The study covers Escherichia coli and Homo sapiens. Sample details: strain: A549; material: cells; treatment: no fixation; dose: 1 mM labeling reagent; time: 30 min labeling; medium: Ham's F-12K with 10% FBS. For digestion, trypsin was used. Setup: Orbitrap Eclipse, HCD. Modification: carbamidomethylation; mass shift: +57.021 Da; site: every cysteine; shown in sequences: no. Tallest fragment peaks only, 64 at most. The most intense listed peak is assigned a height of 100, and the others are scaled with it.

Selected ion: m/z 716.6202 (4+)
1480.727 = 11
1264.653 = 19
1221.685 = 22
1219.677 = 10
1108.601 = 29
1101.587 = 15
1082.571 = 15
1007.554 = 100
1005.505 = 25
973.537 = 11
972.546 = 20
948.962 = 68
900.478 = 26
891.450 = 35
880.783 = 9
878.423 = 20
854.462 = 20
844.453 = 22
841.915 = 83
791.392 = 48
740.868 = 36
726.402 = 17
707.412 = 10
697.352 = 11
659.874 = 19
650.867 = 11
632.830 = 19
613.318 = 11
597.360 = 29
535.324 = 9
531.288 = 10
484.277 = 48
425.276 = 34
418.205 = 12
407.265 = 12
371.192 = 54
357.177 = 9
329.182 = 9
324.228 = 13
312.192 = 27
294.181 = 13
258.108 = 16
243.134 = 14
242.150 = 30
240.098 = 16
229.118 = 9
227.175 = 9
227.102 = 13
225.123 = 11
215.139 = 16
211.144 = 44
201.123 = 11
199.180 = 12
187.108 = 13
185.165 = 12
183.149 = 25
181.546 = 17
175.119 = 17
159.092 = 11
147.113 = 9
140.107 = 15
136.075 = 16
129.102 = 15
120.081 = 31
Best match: IQEIIEQLDVTTSEYEKEK(prop)LNER
How sure: highly likely, 85%
Close rivals: none found
Modified residues: propionylation on K19
Chemical formula: C124H203N31O46
Theoretical neutral mass: 2862.4498 Da
Mass error: +0.6 ppm
Matched intensity: 57%
Cleavages seen: 19 of 22
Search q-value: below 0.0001
From protein: 60 kDa heat shock protein, mitochondrial (HSPD1, P10809)
Measured neutral mass: 2862.452 Da
Order taken from the database: I1-Q2, E18-K19, N21-E22
Marked peaks: 175.119 is y1+, 418.205 is y3+, 531.288 is y4+, 844.453 is y6+, 972.546 is y7+, 1101.587 is y8+, 1264.653 is y9+, 632.830 is y9++, 697.352 is y10++, 1480.727 is y11+, 740.868 is y11++, 791.392 is y12++, 841.915 is y13++, 891.450 is y14++, 948.962 is y15++, 1005.505 is y16++, 242.150 is b2+, 371.192 is b3+, 484.277 is b4+, 597.360 is b5+, 726.402 is b6+, 854.462 is b7+, 1082.571 is b9+, 225.123 is b2-NH3+, 199.180 is internal II-CO, 201.123 is internal VT, 215.139 is internal EI-CO, 227.175 is internal II, 229.118 is internal LD, 240.098 is internal QE-H2O, 243.134 is internal EI, 258.108 is internal QE, 357.177 is internal QLD, 136.075 is imm(Y)